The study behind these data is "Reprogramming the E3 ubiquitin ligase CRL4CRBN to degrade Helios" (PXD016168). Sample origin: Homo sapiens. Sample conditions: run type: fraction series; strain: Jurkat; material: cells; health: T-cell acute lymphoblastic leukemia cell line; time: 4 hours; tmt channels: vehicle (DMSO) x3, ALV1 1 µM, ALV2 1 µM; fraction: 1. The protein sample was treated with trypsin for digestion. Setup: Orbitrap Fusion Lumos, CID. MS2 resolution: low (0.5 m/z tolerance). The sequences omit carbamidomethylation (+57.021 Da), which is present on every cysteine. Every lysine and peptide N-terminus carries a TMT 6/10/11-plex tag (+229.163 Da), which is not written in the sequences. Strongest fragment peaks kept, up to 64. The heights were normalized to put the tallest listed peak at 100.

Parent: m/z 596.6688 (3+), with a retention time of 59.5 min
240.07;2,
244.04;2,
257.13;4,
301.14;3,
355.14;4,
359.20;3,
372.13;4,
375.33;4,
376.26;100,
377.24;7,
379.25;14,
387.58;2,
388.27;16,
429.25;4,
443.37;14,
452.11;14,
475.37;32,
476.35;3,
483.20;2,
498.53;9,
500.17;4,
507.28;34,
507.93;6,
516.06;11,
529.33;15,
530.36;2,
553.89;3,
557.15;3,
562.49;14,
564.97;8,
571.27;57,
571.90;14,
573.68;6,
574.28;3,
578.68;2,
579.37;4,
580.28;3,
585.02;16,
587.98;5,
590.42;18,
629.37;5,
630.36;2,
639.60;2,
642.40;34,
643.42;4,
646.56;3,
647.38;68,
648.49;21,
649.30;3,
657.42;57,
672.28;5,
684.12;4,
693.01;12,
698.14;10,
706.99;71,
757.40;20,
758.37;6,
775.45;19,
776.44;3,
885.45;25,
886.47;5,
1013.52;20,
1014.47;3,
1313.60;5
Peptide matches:
#1 EGLLDQQQGDVK, 99%
Mods: only the fixed ones; Theoretical neutral mass: 1786.9831 Da; Bond coverage: 9 of 11; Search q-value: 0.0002; Residues the ladder does not order: E1-L3
Ions assigned:
- y1, 376.26
- y1 iso1, 377.24
- b5(2+) or y5-H2O(2+), 379.25
- a2 or y5(2+), 388.27
- b6(2+) or y6-H2O(2+), 443.37
- y6(2+), 452.11
- y2, 475.37
- y2 iso1, 476.35
- b7-H2O(2+), 498.53
- b7(2+), 507.28
- y7(2+), 516.06
- b3, 529.33
- b3 iso1, 530.36
- b8-H2O(2+), 562.49
- b8(2+), 571.27
- y3, 590.42
- y4-H2O, 629.37
- b4, 642.40
- b4 iso1, 643.42
- y4, 647.38
- y4 iso1, 648.49
- b10(2+), 657.42
- b11-H2O(2+), 698.14
- b11(2+), 706.99
- b5, 757.40
- y5, 775.45
- y5 iso1, 776.44
- b6, 885.45
- b7, 1013.52
- b7 iso1, 1014.47
- b10, 1313.60